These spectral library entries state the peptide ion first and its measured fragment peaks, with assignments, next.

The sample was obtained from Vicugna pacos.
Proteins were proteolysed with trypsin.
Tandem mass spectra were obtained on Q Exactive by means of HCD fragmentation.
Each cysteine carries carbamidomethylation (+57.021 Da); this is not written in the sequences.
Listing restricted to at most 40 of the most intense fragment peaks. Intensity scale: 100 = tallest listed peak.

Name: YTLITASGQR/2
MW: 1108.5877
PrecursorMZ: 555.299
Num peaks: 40
84.045 10 immonium Q-NH3
84.081 14
86.060 7
86.097 100 immonium L/I
101.071 5 immonium Q
102.055 7
110.071 34
112.087 5 immonium R-NH3
120.081 7
126.055 7
127.086 11
129.102 9
131.118 18
136.075 47 immonium Y
157.133 5
158.092 6 y1-NH3
173.092 5 int. TA
175.119 24 y1
181.097 5
187.107 9
187.144 9 int. TL-CO
192.101 22
199.180 8
215.138 6 int. TL
230.080 6
232.111 5
237.123 15 a2
247.107 29 b2-H2O
251.150 7
265.117 9 b2
267.107 7
274.121 8
350.218 5
360.192 11
447.228 5 y4
518.268 8 y5
602.288 5 y6-NH3
619.314 29 y6
732.398 14 y7
845.480 9 y8
Chance of being right: 99%